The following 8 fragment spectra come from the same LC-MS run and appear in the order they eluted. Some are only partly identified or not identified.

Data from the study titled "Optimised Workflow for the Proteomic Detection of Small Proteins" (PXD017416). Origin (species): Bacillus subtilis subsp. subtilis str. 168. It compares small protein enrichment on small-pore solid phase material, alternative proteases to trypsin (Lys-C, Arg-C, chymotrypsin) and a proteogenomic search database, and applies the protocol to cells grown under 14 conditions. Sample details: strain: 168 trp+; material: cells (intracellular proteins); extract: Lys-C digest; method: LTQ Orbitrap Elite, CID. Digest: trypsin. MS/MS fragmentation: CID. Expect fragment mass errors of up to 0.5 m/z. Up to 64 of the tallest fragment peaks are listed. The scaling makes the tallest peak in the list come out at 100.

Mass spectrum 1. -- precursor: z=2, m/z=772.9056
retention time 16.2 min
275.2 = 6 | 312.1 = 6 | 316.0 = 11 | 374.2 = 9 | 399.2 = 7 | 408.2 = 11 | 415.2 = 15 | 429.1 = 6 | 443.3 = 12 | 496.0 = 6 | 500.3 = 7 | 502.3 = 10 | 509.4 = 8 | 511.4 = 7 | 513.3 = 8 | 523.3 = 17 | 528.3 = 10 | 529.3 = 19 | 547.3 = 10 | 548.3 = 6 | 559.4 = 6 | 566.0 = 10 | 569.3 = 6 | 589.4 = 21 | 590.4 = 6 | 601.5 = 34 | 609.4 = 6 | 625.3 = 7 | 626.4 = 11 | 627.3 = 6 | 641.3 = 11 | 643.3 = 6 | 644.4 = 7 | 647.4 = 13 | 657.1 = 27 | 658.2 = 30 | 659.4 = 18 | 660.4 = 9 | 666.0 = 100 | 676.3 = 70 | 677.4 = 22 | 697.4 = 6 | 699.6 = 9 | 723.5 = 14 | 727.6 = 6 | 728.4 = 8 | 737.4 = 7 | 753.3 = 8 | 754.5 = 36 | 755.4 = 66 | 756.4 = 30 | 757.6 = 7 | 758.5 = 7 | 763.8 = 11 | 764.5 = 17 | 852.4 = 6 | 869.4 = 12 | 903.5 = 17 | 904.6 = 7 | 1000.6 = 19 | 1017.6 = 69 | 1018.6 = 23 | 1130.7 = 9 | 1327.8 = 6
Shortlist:
  VDEAINQVSSQRAK - almost certain
Monoisotopic mass: 1543.7954 Da
Taxon: Bacillus subtilis
Matched peaks: 666.0 = y12++, 676.3 = y6, 1017.6 = y9, 601.5 = y11++, 1018.6 = y9 isotope, 677.4 = y6 isotope, 589.4 = y5, 1000.6 = y9-NH3, 903.5 = y8, 415.2 = b4, 723.5 = y13++, 869.4 = b8, 443.3 = y8-H2O++, 763.8 = precursor-H2O++, 316.0 = a3, 528.3 = b5, 502.3 = y4, 566.0 = y10++, 374.2 = y3, 1130.7 = y10, 509.4 = y9++, 753.3 = b7-NH3, 500.3 = a5, 758.5 = y7-NH3, 904.6 = y8 isotope, 625.3 = b6-NH3, 590.4 = y5 isotope, 1327.8 = b12, 852.4 = b8-NH3

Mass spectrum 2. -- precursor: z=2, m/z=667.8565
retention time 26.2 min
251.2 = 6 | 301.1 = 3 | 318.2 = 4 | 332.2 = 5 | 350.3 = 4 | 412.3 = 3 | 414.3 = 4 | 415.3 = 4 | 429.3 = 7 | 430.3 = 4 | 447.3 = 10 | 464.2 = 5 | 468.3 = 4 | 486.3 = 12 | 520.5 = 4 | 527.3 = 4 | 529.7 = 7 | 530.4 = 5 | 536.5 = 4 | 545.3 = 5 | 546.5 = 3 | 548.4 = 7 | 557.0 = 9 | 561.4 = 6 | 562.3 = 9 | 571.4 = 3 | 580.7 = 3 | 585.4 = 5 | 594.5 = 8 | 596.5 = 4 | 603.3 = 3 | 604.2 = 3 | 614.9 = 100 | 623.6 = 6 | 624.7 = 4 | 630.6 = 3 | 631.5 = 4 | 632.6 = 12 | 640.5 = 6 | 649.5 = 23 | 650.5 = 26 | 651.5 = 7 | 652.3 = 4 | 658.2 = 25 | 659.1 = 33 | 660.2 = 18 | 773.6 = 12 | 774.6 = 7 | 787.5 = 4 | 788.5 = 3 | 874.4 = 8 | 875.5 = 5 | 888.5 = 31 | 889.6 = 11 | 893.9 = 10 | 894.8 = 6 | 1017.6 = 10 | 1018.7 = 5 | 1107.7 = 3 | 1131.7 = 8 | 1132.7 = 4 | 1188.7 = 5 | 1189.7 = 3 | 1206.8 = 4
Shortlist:
  ARSVFVLDENGK - almost certain
Monoisotopic mass: 1333.6990 Da
Taxon: Bacillus subtilis
Matched peaks: 659.1 = precursor-H2O++, 888.5 = b8, 773.6 = b7, 632.6 = y11++, 889.6 = b8 isotope, 447.3 = y4, 1017.6 = b9, 562.3 = y5, 1131.7 = b10, 429.3 = y4-H2O, 561.4 = b5, 1188.7 = b11, 1018.7 = b9 isotope, 318.2 = y3, 1132.7 = b10 isotope, 414.3 = b4, 1107.7 = y10, 301.1 = y3-NH3, 1189.7 = b11 isotope

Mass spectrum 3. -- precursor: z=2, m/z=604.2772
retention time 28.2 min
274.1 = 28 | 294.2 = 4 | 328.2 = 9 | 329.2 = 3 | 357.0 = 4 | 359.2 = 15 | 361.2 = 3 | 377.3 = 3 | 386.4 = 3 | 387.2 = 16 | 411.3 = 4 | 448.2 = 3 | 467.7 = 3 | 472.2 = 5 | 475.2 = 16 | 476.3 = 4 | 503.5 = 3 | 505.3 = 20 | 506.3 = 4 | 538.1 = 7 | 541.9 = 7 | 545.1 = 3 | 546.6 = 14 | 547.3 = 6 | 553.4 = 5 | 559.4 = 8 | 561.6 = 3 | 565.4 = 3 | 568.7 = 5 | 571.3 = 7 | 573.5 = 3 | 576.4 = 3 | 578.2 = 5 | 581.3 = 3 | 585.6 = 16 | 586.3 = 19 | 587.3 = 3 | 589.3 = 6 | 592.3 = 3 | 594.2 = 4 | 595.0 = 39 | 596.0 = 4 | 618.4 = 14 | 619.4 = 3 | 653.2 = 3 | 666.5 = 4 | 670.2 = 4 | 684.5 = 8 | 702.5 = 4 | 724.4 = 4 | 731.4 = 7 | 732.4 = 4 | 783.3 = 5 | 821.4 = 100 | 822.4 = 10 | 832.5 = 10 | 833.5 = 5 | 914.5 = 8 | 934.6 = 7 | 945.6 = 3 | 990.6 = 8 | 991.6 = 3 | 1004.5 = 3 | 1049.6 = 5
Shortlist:
  TGN(deam)LPADEDFK - almost certain
Monoisotopic mass: 1206.5404 Da
Taxon: Bacillus subtilis
Matched peaks: 821.4 = y7, 595.0 = precursor-H2O++, 274.1 = b3, 387.2 = b4, 359.2 = a4, 822.4 = y7 isotope, 914.5 = b9, 934.6 = y8, 1049.6 = y9, 670.2 = b7, 724.4 = y6, 294.2 = y2

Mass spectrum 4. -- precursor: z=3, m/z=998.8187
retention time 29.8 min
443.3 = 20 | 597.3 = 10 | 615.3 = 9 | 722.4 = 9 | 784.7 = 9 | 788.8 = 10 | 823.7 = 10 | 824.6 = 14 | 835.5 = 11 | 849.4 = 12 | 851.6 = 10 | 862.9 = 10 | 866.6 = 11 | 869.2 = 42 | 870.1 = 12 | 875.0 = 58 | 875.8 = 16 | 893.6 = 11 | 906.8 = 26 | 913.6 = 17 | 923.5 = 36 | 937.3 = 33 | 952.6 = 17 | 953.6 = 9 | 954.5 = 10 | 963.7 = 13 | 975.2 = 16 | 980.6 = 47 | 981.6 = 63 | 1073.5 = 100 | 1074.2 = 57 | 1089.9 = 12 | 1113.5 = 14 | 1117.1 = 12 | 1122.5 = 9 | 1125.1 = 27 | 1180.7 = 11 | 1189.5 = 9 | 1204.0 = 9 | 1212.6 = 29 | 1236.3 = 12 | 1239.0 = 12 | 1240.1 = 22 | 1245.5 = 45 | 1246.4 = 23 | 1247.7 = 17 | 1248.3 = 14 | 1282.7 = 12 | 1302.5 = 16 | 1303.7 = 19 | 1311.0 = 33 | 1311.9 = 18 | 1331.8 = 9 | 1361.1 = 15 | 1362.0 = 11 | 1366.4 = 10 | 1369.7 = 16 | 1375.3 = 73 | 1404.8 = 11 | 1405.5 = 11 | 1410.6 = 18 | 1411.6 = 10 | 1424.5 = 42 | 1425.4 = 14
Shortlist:
  ANADQAYDLETARARQ(deam)QVTEQEMQVK - about even
  ANADQAYDLETARARQQ(deam)VTEQEMQVK - less likely
  ANADQAYDLETARARQQVTEQ(deam)EMQVK - less likely
Localization is not certain.
Matched peaks (top candidate): 1073.5 = y18++ or b10-H2O, 1375.3 = b24++, 1245.5 = b22++ or b12-H2O, 1424.5 = b25++, 1311.0 = b23++, 937.3 = y24+++, 1212.6 = y20++, 913.6 = y23+++, 952.6 = b17++ or y16++, 1369.7 = y23++, 1248.3 = y21++, 1117.1 = b20++, 849.4 = b8, 866.6 = y14++, 1405.5 = y24++, 788.8 = y13++

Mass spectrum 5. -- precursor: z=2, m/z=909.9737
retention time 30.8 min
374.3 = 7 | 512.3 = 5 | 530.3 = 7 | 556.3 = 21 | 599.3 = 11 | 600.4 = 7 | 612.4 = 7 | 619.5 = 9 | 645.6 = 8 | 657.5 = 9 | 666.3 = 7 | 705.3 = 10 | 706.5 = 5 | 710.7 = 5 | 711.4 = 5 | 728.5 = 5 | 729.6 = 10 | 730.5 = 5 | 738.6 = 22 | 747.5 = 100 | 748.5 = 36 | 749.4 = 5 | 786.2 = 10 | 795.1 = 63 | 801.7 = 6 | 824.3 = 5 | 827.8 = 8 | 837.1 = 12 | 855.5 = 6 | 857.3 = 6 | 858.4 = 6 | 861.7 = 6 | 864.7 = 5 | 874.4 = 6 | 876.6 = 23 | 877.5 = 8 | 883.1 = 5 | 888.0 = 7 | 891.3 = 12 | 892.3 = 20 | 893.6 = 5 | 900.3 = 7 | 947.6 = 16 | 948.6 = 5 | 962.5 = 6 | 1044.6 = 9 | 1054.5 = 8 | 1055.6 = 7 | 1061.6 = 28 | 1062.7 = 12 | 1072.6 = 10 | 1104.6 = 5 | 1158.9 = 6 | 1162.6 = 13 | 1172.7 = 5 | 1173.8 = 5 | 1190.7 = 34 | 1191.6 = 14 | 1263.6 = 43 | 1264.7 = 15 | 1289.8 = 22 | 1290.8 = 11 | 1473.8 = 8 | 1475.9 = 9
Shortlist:
  TEIGEVENAEPYIRAK - highly likely
Monoisotopic mass: 1817.9159 Da
Taxon: Bacillus subtilis
Matched peaks: 747.5 = y6, 795.1 = y14++, 748.5 = y6 isotope, 1190.7 = y10, 1061.6 = y9, 876.6 = y7, 738.6 = y13++, 1289.8 = y11, 947.6 = y8, 1191.6 = y10 isotope, 1062.7 = y9 isotope, 837.1 = b15++, 1290.8 = y11 isotope, 1072.6 = b10, 729.6 = y6-H2O or y13-H2O++, 1475.9 = y13, 1044.6 = y9-NH3, 1054.5 = b10-H2O, 877.5 = y7 isotope, 645.6 = y11++, 530.3 = b5, 374.3 = y3, 612.4 = b6-NH3, 855.5 = b8-NH3, 948.6 = y8 isotope, 512.3 = b5-H2O, 1172.7 = y10-H2O

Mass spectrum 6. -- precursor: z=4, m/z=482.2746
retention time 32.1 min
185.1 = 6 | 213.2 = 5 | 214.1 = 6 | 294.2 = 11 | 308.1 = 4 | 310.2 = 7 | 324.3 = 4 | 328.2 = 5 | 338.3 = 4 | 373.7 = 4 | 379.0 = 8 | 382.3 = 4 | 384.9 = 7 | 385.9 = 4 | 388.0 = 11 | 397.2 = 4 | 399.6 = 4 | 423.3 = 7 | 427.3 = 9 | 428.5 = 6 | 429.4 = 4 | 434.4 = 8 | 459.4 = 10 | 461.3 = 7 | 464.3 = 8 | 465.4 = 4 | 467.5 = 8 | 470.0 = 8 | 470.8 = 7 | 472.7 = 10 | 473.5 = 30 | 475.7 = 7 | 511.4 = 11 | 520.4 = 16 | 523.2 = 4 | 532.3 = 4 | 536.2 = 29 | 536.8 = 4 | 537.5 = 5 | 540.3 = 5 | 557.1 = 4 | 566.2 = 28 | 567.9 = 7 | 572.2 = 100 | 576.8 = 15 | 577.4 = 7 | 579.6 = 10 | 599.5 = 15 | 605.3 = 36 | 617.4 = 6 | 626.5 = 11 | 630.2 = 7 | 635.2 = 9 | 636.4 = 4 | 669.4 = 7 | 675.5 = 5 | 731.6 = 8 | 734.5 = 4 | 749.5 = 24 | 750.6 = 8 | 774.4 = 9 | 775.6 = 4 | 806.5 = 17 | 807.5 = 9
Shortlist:
  LVDHPLVIATPH(cam)LGASTK - about even
  LVDHPLVIATPHLGASTK(cam) - less likely
Localization is not certain.
Matched peaks (top candidate): 572.2 = y16+++, 605.3 = y17+++, 520.4 = y10++, 576.8 = y11++, 511.4 = y10-H2O++, 388.0 = b7++, 626.5 = y12++, 774.4 = b7, 731.6 = y14++, 434.4 = y8++, 310.2 = b3-H2O, 185.1 = a2, 213.2 = b2, 675.5 = b6, 328.2 = b3, 775.6 = b7 isotope

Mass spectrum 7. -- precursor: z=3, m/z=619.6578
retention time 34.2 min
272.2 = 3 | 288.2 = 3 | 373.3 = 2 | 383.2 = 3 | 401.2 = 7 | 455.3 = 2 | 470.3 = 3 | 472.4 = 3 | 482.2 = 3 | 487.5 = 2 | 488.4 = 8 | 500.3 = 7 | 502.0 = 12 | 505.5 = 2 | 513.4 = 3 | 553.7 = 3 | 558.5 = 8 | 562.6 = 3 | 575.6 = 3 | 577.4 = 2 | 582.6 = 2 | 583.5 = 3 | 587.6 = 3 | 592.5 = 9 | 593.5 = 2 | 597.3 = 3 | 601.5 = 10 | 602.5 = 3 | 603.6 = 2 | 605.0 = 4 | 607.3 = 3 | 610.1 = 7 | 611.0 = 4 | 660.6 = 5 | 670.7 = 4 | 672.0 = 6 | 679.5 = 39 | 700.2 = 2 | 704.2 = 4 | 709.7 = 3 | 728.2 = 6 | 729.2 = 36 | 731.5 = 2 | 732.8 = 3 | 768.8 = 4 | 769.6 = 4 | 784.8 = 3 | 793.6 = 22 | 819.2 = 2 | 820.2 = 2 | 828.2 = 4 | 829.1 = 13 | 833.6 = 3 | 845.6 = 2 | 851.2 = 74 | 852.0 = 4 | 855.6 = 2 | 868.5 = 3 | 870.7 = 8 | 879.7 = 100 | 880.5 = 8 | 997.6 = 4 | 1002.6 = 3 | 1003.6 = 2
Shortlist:
  VGDEVEIIGLQEE(cam)NKK - about even
  VGDEVEIIGLQEENK(cam)K - less likely
  VGDEVEIIGLQE(cam)ENKK - less likely
Localization is not certain.
Matched peaks (top candidate): 879.7 = y15++, 851.2 = y14++, 679.5 = y11++, 729.2 = y12++, 793.6 = y13++, 502.0 = y8++, 870.7 = y15-H2O++, 500.3 = b5, 401.2 = b4, 704.2 = y5, 272.2 = b3, 482.2 = b5-H2O, 383.2 = b4-H2O, 1002.6 = y8, 855.6 = b8, 1003.6 = y8 isotope

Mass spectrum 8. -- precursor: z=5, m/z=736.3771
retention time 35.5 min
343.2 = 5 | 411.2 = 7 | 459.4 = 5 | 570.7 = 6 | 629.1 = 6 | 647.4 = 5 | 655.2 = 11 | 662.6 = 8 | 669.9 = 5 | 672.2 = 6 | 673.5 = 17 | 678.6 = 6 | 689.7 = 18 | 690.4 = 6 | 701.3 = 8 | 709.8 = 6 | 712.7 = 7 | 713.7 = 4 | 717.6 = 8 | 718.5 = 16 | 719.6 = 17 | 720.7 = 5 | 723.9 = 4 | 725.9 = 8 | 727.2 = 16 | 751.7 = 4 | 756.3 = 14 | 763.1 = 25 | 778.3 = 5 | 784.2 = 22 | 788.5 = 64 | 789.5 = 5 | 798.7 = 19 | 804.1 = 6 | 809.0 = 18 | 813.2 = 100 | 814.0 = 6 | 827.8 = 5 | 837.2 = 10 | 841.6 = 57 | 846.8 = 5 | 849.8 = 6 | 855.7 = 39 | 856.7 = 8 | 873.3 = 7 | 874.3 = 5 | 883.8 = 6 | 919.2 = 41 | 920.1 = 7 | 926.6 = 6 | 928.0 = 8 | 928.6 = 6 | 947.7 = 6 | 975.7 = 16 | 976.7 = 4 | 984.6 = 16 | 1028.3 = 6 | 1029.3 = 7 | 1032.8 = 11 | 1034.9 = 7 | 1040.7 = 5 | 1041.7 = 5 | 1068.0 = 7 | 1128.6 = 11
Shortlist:
  EWIVEN(deam)QVNRPRFNAINASENEHQIEVVGRK picked at isotope +1 - less likely
  EWIVEN(deam)QVNRPRFNAINASEN(deam)EHQIEVVGRK - less likely
  EWIVENQ(deam)VNRPRFNAINASEN(deam)EHQIEVVGRK - less likely
  EWIVENQVN(deam)RPRFNAINASEN(deam)EHQIEVVGRK - less likely
Matched peaks (top candidate): 919.2 = b15-H2O++, 855.7 = y15++ or y22+++, 763.1 = y13++, 798.7 = y14++, 719.6 = y12++, 975.7 = b16-H2O++, 984.6 = b16++, 718.5 = b18+++, 1032.8 = b17-H2O++, 655.2 = y11++, 928.0 = b15++, 411.2 = b3-H2O, 928.6 = y8, 947.7 = y17++, 343.2 = y3-NH3, 459.4 = y4